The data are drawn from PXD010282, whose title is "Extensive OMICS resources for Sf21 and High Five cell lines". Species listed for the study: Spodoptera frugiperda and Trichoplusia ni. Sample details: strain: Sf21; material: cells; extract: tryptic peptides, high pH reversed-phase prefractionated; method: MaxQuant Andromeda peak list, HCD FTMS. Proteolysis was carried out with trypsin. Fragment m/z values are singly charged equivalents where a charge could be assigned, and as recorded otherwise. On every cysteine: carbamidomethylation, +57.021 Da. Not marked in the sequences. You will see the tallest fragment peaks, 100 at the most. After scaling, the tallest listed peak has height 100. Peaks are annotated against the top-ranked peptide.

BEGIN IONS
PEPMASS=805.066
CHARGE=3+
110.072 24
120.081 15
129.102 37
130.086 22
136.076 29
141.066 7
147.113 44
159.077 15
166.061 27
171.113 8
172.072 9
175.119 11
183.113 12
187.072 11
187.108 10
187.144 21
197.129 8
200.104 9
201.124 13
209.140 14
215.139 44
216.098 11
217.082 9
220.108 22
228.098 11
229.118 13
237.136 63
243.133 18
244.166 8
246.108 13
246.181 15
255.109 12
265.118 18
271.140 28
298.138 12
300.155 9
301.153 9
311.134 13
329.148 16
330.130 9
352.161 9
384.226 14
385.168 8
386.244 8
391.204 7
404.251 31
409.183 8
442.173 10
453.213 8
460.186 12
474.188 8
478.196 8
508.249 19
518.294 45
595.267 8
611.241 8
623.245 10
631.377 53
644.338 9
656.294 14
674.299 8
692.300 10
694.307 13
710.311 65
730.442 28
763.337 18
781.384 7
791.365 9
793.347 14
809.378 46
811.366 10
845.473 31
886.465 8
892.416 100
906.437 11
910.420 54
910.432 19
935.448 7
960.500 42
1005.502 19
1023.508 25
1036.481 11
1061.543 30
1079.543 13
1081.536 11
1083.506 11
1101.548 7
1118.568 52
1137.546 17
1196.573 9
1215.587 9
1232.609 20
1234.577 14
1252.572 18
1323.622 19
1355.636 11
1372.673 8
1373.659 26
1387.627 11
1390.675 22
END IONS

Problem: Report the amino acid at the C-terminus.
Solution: Residue: lysine (K).

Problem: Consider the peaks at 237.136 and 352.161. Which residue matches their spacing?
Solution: Delta = 115.025; match: asparagine (N) with deamidation (residue mass 115.027).

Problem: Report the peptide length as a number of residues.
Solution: Residues: 24.

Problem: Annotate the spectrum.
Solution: 147.11 [y(1) +K]; 246.18 [y(2) +V]; 404.25 [y(4) +GT]; 518.29 [y(5) +N]; 631.38 [y(6) +L]; 730.44 [y(7) +V]; 845.47 [y(8) +D]; 960.50 [y(9) +D]; 1061.54 [y(10) +T]; 1118.57 [y(11) +G]; 1232.61 [y(12) +N]; 1390.68 [y(14) +GT]; 237.14 [b(2) +VH]; 352.16 [b(3) +N[Deamidated]]; 409.18 [b(4) +G]; 508.25 [b(5) +V]; 710.31 [b(7) +SD]; 809.38 [b(8) +V]; 910.43 [b(9) +T]; 1023.51 [b(10) +L]; 129.10 [y(1)-H2O]; 130.09 [y(1)-NH3]; 386.24 [y(4)-H2O]; 1101.55 [y(11)-NH3]; 1215.59 [y(12)-NH3]; 1372.67 [y(14)-H2O]; 1373.66 [y(14)-NH3]; 692.30 [b(7)-H2O]; 791.37 [b(8)-H2O]; 892.42 [b(9)-H2O]; 1005.50 [b(10)-H2O]; 209.14 [a(2)]; 781.38 [a(8)]; 141.07 [int. GT-H2O]; 159.08 [int. GT]; 171.11 [int. LG]; 172.07 [int. NG]; 183.11 [int. VT-H2O]; 187.11 [int. VS]; 187.14 [int. TL-CO]; 197.13 [int. TL-H2O]; 201.12 [int. VT]; 215.14 [int. TL]; 216.10 [int. TN]; 217.08 [int. TD]; 330.13 [int. DDV]; 384.23 [int. VLNG]; 110.07 [Imm-H]

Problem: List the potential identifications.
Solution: VHN[Deamidated]GVSDVTLGTNGTDDVLNGTVK
Posterior probability: 0.99
Not ruled out: none in contention

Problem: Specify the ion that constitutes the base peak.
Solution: The m/z 892.416 peak is b(9)-H2O, meaning the first 9 residues (VHNGVSDVT), charge 1+ after loss of water.

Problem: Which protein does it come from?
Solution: Enolase-phosphatase E1 isoform X3 (LOC118270581, A0A9R0D6K4, Spodoptera frugiperda), residues 134 to 157; it is shared, with other genes numbering 1.

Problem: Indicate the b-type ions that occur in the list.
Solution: b2, b3, b4, b5, b7, b8, b9 and b10.

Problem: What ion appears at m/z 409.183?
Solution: The identity of the m/z 409.183 peak is b(4): the first 4 residues (VHNG), charge 1+.